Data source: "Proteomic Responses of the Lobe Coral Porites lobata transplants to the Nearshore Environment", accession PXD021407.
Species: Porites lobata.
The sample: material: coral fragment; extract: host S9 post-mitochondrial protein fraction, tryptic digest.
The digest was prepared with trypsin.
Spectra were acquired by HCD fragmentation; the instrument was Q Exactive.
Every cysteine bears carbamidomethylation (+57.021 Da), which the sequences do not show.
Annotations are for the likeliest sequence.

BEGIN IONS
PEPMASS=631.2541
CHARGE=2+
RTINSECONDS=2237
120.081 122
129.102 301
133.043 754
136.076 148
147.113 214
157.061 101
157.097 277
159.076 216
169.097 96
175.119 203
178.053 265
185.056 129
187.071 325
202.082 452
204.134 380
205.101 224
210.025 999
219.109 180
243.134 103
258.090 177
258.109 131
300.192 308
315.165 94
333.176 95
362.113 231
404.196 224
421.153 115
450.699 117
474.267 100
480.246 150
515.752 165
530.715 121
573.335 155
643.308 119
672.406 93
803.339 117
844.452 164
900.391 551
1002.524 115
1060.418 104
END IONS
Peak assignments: 147.113 y1, 204.134 y2, 333.176 y3, 480.246 y4, 643.308 y5, 803.339 y6, 900.391 y7, 450.699 y7^2, 1060.418 y8, 530.715 y8^2, 202.082 b2, 362.113 b3, 129.102 y1-H2O, 315.165 y3-H2O, 185.056 b2-NH3, 421.153 int PCY, 120.081 imm. F, 133.043 imm. C(cam), 136.076 imm. Y
First choice: SNCPCYFEGK (confidence 0.99)
Elemental formula: C53H76N14O18S2
Monoisotopic mass: 1260.4903 Da
Mass error: +2.6 ppm
Intensity explained: 48%
Cleavages seen: 8 of 9
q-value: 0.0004
Protein: Uncharacterized protein (PLOB_00033633, A0ABN8P0M1)
Residues: 1117-1126
Precursor neutral mass: 1260.494 Da
Stretches of unproven order: S1-N2